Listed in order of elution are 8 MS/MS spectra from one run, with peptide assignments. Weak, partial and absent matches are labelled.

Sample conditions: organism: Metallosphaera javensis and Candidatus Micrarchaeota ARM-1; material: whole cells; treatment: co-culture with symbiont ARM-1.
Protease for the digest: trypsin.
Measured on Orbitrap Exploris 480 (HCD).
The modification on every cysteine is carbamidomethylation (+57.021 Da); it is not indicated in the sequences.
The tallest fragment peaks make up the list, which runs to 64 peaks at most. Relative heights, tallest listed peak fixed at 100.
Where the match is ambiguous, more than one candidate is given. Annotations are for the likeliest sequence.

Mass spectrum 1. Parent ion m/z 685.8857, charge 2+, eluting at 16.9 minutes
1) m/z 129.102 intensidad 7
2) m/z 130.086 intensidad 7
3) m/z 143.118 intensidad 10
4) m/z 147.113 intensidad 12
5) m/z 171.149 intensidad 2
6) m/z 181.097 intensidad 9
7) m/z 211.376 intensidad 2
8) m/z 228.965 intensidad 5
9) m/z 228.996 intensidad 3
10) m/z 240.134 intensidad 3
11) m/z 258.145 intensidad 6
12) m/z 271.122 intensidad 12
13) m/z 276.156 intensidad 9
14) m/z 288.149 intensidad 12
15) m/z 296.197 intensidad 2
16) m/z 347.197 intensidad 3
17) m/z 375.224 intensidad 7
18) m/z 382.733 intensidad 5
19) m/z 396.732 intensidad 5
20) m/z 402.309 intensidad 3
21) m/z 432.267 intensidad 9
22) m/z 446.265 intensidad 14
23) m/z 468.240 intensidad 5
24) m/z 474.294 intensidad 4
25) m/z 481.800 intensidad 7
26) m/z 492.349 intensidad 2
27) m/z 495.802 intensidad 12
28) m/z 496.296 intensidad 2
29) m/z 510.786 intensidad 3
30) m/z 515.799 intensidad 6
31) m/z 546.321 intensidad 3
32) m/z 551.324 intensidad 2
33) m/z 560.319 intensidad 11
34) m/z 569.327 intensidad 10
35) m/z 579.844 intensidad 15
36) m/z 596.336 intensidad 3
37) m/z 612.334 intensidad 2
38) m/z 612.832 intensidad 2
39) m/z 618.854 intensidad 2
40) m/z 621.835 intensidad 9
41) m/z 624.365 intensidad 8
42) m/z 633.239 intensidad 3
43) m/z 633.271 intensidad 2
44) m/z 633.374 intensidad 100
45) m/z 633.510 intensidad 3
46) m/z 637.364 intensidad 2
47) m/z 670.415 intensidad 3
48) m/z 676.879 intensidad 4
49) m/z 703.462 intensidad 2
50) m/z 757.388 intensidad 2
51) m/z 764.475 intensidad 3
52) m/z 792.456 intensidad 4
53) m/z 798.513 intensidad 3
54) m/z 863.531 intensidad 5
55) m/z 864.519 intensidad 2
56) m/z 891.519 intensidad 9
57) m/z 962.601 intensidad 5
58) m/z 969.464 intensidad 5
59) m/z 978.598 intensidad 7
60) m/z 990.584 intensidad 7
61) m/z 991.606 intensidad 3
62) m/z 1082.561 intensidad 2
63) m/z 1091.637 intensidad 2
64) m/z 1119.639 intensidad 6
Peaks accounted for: -
First choice: not identified
Precursor neutral mass: 1369.757 Da

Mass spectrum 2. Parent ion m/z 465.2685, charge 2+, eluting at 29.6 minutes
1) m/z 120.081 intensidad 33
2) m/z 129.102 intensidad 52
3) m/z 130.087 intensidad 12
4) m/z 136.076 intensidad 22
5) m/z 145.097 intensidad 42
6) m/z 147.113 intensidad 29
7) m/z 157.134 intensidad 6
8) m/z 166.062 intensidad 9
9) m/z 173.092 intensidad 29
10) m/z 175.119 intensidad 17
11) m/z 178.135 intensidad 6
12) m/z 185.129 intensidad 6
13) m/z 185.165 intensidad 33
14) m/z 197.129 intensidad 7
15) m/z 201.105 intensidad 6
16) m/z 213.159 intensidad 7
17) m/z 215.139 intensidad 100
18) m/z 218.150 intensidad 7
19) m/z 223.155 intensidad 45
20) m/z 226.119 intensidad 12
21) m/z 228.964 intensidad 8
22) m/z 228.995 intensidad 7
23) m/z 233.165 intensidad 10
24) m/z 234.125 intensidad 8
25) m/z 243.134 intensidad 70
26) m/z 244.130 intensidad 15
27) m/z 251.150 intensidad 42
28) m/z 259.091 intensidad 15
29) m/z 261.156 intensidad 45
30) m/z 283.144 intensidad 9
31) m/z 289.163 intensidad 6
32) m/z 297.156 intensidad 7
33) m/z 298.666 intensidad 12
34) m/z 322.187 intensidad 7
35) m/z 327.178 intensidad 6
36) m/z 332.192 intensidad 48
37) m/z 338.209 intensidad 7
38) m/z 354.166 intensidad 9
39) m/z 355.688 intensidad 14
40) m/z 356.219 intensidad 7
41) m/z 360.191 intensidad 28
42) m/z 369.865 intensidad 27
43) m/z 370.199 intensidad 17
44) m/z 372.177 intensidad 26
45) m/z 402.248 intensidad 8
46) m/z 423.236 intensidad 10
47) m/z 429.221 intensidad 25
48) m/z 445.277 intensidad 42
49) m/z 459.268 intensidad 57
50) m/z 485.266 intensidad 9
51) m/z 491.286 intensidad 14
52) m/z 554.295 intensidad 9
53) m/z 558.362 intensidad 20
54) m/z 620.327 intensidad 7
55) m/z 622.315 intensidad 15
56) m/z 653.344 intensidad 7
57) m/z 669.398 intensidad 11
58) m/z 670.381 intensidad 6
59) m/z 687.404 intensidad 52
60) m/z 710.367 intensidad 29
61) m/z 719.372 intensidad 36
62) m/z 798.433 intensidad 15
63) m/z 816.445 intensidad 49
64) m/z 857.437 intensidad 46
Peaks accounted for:
147.113: y1 +K
261.156: y2 +N
332.192: y3 +A
445.277: y4 +L
558.362: y5 +I
687.404: y6 +E
243.134: b2 +EI
372.177: b3 +E
485.266: b4 +I
129.102: y1-18
130.087: y1-17
244.130: y2-17
669.398: y6-18
670.381: y6-17
354.166: b3-18
215.139: a2
338.209: int. IEI-18
356.219: int. IEI
First choice: EIEILANK, probability 70%; or IEEILANK, probability 25%
The order of two neighbouring residues is in doubt.
Precursor neutral mass: 928.522 Da
Further peaks fit a co-eluting peptide: TALHIFGGHGLNR [z=3] - b2 173.092, y1 175.119, y2 289.163, y3 402.248, b4 423.236, y4 459.268, y6 653.344, y7 710.367, y8 857.437

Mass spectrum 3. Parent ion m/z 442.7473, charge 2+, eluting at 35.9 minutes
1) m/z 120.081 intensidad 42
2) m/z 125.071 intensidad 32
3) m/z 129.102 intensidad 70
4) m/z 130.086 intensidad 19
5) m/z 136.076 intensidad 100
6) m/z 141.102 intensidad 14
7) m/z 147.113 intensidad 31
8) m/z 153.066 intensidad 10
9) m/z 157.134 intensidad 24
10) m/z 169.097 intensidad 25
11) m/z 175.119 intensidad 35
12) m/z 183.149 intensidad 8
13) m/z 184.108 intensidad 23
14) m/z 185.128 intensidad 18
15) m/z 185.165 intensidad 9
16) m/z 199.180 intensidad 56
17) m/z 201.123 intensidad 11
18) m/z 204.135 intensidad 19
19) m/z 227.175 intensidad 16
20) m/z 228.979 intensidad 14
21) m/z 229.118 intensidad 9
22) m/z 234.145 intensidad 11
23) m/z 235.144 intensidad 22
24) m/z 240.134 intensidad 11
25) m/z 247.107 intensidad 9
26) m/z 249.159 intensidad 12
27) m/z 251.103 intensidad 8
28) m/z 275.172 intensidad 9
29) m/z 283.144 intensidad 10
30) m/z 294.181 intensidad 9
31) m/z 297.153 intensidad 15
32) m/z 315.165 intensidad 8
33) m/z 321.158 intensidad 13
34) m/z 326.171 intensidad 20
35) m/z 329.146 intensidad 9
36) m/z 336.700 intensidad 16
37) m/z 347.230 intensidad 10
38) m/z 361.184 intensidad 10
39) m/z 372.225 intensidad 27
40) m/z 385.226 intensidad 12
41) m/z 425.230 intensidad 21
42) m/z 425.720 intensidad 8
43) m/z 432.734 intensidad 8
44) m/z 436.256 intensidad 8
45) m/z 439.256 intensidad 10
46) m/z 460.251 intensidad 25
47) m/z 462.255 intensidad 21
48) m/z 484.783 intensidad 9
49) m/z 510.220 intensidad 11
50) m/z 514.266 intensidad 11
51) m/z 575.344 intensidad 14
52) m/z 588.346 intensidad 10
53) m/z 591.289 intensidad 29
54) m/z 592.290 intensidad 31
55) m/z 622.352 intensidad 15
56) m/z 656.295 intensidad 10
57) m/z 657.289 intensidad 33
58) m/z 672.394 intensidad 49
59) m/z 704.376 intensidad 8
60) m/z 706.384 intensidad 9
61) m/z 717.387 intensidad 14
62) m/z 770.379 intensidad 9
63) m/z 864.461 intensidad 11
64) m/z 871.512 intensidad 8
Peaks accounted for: -
First choice: no reliable match
Precursor neutral mass: 883.480 Da

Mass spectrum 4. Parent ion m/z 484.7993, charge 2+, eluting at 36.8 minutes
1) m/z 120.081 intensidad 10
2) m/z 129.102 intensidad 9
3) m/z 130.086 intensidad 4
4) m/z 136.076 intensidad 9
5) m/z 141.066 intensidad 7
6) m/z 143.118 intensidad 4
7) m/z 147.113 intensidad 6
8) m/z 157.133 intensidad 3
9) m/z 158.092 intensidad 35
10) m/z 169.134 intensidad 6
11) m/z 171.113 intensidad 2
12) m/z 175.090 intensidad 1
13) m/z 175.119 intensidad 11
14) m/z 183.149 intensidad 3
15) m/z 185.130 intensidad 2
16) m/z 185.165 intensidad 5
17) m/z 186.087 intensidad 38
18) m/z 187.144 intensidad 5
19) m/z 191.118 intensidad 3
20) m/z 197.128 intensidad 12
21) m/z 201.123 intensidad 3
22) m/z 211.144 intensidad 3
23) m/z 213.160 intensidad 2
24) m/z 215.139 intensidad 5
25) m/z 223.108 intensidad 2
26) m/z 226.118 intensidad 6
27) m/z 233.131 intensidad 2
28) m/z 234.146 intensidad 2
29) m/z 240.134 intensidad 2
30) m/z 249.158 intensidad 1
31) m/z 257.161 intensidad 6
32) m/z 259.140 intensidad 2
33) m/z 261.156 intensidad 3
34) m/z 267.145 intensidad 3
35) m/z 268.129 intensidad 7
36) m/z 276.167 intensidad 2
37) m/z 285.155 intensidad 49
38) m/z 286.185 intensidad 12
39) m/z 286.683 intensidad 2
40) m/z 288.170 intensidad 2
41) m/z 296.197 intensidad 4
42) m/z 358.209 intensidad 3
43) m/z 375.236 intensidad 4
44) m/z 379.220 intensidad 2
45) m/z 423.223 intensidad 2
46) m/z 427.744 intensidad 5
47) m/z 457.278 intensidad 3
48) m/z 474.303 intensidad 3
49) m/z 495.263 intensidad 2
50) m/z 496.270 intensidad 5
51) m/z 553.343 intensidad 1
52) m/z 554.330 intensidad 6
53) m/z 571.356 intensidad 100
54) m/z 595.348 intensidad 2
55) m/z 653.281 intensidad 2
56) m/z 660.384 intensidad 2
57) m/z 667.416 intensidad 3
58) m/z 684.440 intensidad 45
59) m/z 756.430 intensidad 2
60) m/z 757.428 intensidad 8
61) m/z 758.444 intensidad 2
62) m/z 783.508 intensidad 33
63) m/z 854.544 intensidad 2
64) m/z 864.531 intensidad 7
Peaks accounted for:
175.119: y1 +R
276.167: y2 +T
375.236: y3 +V
474.303: y4 +V
571.356: y5 +P
286.185: y5^2
684.440: y6 +I
783.508: y7 +V
854.544: y8 +A
186.087: b2 +NA
285.155: b3 +V
259.140: y2-17
358.209: y3-17
457.278: y4-17
553.343: y5-18
554.330: y5-17
667.416: y6-17
267.145: b3-18
268.129: b3-17
158.092: a2
257.161: a3
143.118: int. AV-28
169.134: int. PV-28
171.113: int. AV
183.149: int. IP-28
185.165: int. VI-28
197.128: int. PV
201.123: int. VT
211.144: int. IP
213.160: int. VI
296.197: int. PVV
First choice: NAVIPVVTR, probability 99%
Formula: C43H77N13O12 | Calculated mass: 967.5815 Da | Explained intensity: 77% | Precursor neutral mass: 967.584 Da

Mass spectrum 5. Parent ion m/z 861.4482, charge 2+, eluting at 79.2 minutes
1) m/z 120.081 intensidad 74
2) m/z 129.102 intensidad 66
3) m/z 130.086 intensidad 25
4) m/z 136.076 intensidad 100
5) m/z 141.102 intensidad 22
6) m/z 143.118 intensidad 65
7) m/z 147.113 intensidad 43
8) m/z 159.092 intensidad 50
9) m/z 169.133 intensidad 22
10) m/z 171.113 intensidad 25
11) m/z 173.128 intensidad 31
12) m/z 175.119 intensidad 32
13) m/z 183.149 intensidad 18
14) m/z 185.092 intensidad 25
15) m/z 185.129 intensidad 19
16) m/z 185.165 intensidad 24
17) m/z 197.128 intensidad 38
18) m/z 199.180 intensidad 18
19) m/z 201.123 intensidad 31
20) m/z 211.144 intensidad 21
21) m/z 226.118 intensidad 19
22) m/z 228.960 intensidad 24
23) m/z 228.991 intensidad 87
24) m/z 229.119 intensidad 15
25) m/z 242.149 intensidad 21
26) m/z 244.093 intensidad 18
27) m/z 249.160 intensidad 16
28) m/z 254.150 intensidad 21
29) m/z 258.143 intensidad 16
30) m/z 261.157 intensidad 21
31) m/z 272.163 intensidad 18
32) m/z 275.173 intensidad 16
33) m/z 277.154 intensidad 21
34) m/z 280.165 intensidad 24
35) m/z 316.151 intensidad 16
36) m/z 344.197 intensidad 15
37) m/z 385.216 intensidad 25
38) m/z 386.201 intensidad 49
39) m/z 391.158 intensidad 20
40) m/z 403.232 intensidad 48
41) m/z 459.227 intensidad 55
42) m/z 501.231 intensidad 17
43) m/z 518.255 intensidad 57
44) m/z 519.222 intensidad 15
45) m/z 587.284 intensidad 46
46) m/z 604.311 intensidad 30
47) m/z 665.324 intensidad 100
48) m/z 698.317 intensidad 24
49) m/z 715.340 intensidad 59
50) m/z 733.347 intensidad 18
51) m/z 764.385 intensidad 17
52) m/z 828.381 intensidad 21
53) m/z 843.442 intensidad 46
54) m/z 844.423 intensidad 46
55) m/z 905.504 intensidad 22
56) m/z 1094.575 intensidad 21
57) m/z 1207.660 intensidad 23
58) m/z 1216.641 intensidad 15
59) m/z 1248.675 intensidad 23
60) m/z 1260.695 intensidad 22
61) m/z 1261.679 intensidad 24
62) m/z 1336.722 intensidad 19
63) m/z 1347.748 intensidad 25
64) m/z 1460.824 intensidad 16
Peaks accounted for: -
First choice: not identified
Precursor neutral mass: 1720.882 Da

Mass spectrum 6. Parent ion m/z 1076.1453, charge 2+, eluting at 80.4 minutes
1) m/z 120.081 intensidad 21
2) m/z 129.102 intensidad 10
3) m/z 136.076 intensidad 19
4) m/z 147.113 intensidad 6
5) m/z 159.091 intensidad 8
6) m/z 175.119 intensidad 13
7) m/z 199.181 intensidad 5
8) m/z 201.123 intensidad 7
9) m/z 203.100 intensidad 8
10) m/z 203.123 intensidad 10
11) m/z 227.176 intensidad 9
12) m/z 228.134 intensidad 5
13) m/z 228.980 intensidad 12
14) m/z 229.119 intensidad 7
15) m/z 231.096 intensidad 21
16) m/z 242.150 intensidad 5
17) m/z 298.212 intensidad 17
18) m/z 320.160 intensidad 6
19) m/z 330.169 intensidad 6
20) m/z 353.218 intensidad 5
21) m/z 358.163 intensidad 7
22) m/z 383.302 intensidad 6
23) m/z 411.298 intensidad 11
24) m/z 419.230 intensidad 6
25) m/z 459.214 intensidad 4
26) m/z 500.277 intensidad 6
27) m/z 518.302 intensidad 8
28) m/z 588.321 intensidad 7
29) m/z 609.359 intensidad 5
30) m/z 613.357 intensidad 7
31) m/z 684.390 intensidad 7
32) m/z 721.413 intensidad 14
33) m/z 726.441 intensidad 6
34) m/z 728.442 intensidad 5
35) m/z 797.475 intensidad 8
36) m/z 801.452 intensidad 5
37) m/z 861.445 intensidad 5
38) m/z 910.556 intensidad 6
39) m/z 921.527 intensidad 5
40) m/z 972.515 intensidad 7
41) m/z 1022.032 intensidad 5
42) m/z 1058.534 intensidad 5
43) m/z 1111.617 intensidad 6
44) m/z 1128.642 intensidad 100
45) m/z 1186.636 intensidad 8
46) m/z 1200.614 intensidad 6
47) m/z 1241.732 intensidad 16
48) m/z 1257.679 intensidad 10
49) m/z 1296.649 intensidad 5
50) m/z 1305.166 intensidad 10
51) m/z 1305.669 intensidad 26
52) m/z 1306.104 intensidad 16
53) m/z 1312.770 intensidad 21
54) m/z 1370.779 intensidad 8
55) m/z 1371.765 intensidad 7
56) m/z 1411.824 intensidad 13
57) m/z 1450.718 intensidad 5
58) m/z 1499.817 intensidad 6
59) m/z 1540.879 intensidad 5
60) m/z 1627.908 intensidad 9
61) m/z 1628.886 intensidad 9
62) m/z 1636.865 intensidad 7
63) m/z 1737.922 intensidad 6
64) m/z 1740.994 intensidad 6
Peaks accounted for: -
First choice: no reliable match
Precursor neutral mass: 2150.276 Da

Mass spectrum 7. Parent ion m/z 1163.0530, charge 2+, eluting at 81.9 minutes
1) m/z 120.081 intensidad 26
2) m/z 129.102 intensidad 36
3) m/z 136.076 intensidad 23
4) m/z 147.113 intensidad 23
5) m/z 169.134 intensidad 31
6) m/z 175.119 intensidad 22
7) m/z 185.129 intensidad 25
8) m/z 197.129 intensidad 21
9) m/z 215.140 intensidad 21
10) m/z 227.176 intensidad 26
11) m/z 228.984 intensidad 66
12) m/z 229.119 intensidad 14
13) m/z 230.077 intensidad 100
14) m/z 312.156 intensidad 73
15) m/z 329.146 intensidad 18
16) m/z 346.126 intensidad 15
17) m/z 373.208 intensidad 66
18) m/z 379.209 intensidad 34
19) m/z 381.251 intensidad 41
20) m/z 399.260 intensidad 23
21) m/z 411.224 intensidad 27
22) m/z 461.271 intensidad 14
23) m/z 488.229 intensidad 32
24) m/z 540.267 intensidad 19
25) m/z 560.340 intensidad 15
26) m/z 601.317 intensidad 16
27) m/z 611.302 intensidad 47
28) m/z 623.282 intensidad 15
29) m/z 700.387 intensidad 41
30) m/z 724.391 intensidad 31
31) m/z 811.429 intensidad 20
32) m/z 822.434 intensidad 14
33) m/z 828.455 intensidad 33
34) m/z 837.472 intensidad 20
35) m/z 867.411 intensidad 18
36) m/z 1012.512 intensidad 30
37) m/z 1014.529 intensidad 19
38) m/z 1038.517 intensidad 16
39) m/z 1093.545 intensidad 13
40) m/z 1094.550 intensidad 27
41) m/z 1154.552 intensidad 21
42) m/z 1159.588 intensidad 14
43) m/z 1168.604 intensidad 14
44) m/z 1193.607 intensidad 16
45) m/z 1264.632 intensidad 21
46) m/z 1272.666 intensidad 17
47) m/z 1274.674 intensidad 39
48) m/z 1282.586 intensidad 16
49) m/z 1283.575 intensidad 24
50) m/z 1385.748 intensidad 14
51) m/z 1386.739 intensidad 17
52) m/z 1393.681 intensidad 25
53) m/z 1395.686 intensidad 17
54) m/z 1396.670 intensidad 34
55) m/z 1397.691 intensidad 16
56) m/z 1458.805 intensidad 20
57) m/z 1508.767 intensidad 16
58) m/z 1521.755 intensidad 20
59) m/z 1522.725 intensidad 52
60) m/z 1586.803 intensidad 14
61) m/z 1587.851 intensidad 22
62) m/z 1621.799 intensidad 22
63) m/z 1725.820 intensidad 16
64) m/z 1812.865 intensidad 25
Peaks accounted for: -
First choice: no confident match
Precursor neutral mass: 2324.091 Da
Part of the spectrum fits: LALTISSELLEDTDFDVNTVK [z=2] - y1 147.113, b2 185.129, b4 399.260, y4 461.271, y5 560.340, y7 822.434, y11 1282.586, b13 1386.739

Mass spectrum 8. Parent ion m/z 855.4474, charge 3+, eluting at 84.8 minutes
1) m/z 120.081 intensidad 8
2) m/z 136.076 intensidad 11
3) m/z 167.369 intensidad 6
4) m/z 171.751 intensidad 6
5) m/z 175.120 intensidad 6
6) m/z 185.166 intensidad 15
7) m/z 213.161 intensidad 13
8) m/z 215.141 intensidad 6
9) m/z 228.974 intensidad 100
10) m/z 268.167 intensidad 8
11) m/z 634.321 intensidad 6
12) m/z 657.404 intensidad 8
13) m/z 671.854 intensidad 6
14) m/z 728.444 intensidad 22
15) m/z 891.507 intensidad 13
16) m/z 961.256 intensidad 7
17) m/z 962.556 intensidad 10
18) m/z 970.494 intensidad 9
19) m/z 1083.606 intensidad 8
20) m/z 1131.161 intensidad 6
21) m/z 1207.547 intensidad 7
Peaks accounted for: -
First choice: not identified
Precursor neutral mass: 2563.320 Da